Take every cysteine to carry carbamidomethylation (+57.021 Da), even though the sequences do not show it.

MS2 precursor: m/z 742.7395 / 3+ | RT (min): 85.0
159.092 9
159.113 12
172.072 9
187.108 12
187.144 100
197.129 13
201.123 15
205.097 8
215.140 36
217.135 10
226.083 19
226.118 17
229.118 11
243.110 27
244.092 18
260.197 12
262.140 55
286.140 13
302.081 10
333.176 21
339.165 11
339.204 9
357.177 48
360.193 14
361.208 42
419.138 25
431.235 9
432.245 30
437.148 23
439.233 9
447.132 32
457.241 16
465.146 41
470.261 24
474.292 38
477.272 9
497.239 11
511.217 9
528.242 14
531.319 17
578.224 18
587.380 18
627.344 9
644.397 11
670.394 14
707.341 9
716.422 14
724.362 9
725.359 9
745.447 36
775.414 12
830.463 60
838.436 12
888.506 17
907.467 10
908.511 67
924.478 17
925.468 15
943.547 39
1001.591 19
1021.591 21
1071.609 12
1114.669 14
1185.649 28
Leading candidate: TIGNAGLDISVNQLNEIIVDK
Match probability: 99%
Modified residues: none; Formula: C96H164N26O34; Calculated mass: 2225.1903 Da; Error: +2.8 ppm; Cleavages seen: 12 of 20; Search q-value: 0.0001; Precursor neutral mass: 2225.197 Da; Residues the ladder does not order: T1-I2, G3-A5, G6-L7, D8-V11, D20-K21
Ion assignments: 262.140 (y2+) | 361.208 (y3+) | 474.292 (y4+) | 587.380 (y5+) | 716.422 (y6+) | 830.463 (y7+) | 943.547 (y8+) | 1071.609 (y9+) | 1185.649 (y10+) | 215.140 (b2+) | 457.241 (b5+) | 627.344 (b7+) | 197.129 (b2-H2O+) | 439.233 (b5-H2O+) | 497.239 (b6-NH3+) | 724.362 (b8-H2O+) | 838.436 (b9-NH3+) | 924.478 (b10-H2O+) | 925.468 (b10-NH3+) | 187.144 (a2+) | 159.113 (int(SV-CO)) | 172.072 (int(GN)) | 187.108 (int(SV)) | 201.123 (int(IS)) | 226.083 (int(NE-H2O)) | 229.118 (int(LD)) | 243.110 (int(NQ)) | 244.092 (int(NE)) | 286.140 (int(GLD)) | 339.165 (int(LNE-H2O)) | 357.177 (int(LNE)) | 470.261 (int(LNEI))

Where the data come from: Cleaved with trypsin. Fragmentation used: HCD.